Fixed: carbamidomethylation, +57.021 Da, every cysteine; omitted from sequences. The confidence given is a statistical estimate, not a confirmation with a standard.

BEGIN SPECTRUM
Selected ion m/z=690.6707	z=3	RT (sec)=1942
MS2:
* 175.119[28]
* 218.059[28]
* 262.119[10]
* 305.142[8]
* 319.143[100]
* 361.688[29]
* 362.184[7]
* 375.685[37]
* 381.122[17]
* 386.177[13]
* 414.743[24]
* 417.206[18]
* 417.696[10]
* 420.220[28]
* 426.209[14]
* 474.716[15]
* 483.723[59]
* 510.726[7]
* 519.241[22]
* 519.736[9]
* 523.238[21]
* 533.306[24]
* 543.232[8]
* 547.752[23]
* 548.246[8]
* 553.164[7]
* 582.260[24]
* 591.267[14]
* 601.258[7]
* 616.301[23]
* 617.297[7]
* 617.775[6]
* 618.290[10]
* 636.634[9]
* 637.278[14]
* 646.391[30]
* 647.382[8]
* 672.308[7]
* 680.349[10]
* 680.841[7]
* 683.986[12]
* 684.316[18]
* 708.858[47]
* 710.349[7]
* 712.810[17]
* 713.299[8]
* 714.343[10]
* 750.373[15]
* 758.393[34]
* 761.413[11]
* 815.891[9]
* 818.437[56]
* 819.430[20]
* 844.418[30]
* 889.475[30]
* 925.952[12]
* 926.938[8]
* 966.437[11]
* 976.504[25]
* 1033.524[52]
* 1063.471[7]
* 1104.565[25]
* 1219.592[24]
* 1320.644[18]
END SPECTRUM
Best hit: GRGDHNLTDAGSAGDLLGTSR (near certain, 99%)
Modified residues: none
Molecular formula: C82H136N30O33
Share of listed intensity explained: 67%
Cleavages seen: 15 of 20
Protein match: VWFA domain-containing protein (FRAAL6215, Q0RCI6)
Location: 403-423
Peak annotations: 175.119 [y1], 420.220 [y4], 533.306 [y5], 646.391 [y6], 761.413 [y7], 818.437 [y8], 889.475 [y9], 976.504 [y10], 1033.524 [y11], 1104.565 [y12], 1219.592 [y13], 1320.644 [y14], 386.177 [b4], 523.238 [b5], 262.119 [b5²⁺], 637.278 [b6], 319.143 [b6²⁺], 375.685 [b7²⁺], 426.209 [b8²⁺], 966.437 [b9], 483.723 [b9²⁺], 519.241 [b10²⁺], 547.752 [b11²⁺], 591.267 [b12²⁺], 712.810 [b15²⁺], 708.858 [y15-NH3²⁺], 417.206 [b8-H2O²⁺], 417.696 [b8-NH3²⁺], 474.716 [b9-H2O²⁺], 510.726 [b10-NH3²⁺], 582.260 [b12-H2O²⁺], 617.775 [b13-H2O²⁺]

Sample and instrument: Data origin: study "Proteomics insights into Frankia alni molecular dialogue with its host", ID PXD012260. This sample is of Frankia alni ACN14a origin. Recorded for this sample: strain: ACN14a. The sample was digested using trypsin. Instrument used: Q Exactive.